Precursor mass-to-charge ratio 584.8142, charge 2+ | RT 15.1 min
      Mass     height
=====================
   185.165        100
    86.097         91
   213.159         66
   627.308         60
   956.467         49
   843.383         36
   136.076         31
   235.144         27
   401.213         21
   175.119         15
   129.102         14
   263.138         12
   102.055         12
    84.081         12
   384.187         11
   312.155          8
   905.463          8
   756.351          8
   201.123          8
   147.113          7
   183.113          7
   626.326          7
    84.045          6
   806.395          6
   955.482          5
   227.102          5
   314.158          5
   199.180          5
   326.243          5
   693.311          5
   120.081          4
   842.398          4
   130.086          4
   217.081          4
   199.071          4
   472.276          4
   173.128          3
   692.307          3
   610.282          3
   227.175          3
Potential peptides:
1. VILSEPQ(+0.98)PER	very likely, 95%
Monoisotopic mass: 1167.6136 Da; Precursor mass error: +0.3 ppm; Explained intensity: 77%; Protein's organism: Thermoclostridium stercorarium; Observed mass: 1167.614 Da; Order not fixed by the main ion series: V1-I2, P6-Q7, P8-E9
Fragment assignments:
175.119  y1
401.213  y3
627.308  y5
314.158  y5^2
756.351  y6
843.383  y7
956.467  y8
213.159  b2
326.243  b3
384.187  y3-NH3
610.282  y5-NH3
185.165  a2
173.128  LS-CO internal
183.113  LS-H2O internal
199.071  SE-H2O internal
199.180  IL-CO internal
201.123  LS internal
217.081  SE internal
227.102  EP internal
227.175  IL internal
84.045  imm E-H2O
86.097  imm L/I
102.055  imm E

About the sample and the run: A cellulose-degrading, methane-producing microbial consortium (SEM1b) enriched from a biogas reactor was grown on spruce cellulose and sampled over its life cycle at eight time points in triplicate flasks. Metaproteomics, with metatranscriptomics and metabolomics, was used to estimate absolute protein and RNA levels and protein-to-RNA ratios per population over time. Proteolytic enzyme: trypsin. Note that the data were acquired on Q Exactive with HCD fragmentation.